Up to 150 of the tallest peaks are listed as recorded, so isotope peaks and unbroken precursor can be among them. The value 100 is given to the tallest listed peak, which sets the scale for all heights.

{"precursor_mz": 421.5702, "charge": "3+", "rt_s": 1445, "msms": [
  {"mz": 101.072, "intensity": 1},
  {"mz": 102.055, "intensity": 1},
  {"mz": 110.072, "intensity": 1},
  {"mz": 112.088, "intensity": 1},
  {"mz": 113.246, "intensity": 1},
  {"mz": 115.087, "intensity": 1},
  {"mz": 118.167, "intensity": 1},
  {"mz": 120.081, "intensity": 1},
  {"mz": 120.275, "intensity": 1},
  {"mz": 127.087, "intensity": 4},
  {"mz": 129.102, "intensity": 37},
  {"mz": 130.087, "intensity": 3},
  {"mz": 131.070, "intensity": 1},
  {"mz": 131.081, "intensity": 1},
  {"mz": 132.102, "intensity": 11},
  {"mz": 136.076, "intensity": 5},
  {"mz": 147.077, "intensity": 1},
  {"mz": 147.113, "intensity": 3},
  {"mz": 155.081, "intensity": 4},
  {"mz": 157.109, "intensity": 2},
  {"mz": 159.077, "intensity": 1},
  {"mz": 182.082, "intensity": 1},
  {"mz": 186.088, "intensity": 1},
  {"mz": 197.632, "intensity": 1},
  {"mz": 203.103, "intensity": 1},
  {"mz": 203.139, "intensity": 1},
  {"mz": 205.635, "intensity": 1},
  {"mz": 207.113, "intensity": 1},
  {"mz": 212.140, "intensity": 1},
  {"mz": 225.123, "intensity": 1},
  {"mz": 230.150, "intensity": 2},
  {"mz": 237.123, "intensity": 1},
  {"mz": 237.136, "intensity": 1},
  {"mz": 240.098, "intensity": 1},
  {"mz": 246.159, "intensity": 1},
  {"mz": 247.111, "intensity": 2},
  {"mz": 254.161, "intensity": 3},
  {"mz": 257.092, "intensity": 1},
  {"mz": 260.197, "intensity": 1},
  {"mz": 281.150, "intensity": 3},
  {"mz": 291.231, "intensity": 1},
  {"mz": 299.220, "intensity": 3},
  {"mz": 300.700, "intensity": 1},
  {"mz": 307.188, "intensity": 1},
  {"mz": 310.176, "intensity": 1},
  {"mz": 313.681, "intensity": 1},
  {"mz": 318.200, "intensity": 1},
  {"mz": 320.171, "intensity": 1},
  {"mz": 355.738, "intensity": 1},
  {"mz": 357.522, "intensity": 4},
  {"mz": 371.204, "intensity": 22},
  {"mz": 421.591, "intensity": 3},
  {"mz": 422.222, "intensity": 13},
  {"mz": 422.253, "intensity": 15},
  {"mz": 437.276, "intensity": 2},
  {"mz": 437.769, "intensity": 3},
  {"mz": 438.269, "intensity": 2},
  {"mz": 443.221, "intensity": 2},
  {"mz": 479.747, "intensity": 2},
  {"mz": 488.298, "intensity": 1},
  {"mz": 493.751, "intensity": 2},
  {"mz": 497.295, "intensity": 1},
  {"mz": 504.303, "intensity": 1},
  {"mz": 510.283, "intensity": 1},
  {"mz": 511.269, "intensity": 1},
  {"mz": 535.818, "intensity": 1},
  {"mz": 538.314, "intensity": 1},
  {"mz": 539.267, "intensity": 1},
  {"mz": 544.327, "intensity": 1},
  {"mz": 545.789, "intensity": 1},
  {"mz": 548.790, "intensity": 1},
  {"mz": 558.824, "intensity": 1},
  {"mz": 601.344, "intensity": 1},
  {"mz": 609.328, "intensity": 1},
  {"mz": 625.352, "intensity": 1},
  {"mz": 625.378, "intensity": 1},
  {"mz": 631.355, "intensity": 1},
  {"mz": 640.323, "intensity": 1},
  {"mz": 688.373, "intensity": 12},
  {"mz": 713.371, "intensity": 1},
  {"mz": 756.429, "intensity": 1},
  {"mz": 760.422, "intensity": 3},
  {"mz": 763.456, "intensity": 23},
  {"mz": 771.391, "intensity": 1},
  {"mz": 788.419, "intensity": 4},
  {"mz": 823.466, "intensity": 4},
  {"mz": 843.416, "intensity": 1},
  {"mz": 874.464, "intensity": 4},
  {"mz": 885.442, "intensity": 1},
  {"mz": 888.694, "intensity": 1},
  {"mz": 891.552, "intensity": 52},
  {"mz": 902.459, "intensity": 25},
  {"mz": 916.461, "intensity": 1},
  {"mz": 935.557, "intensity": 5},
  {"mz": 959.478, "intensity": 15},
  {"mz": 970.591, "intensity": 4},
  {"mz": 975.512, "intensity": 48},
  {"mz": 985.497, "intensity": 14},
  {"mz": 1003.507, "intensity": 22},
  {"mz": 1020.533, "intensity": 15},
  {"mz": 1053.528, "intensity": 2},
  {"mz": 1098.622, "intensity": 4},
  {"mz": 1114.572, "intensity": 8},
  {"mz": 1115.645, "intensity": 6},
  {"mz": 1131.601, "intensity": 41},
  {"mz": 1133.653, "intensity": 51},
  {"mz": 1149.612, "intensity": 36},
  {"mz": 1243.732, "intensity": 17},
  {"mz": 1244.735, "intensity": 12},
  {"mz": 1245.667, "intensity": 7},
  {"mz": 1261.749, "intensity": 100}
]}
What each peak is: 132.102: y1+; 260.197: y2+; 254.161: b2+; 205.635: b3++; 497.295: b4+; 625.352: b5+; 788.419: b6+; 902.459: b7+; 1003.507: b8+; 1131.601: b9+; 237.136: b2-NH3+; 771.391: b6-NH3+; 443.221: b7-NH3++; 985.497: b8-H2O+; 1114.572: b9-NH3+; 760.422: a6+; 874.464: a7+; 975.512: a8+; 101.072: Imm-Q; 112.088: Imm-R-NH3; 136.076: Imm-Y
First choice: RPRSQYNTKL (99%)
Mods: none
Theoretical neutral mass: 1261.6891 Da
Error: -0.3 ppm
Share of listed intensity explained: 27%
Bond coverage: 8 of 9
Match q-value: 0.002
Species: Homo sapiens
Neutral mass: 1261.689 Da

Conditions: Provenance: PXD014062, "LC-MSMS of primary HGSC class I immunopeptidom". The sample material stems from Homo sapiens. Survey of the MHC class I immunopeptidome of primary high-grade serous ovarian cancer tumors to find tumor-specific antigens, including those from non-exonic and aberrantly expressed sequences. Each tumor was analysed separately, with some tumors injected twice; there are no treatment or control groups. Sample conditions: material: ovarian tumor tissue; clinical group: high-grade serous ovarian carcinoma; extract: MHC class I immunoprecipitated peptides (W6/32). The peptides were measured without protease digestion. The mass spectrometer used for acquisition was Q Exactive HF.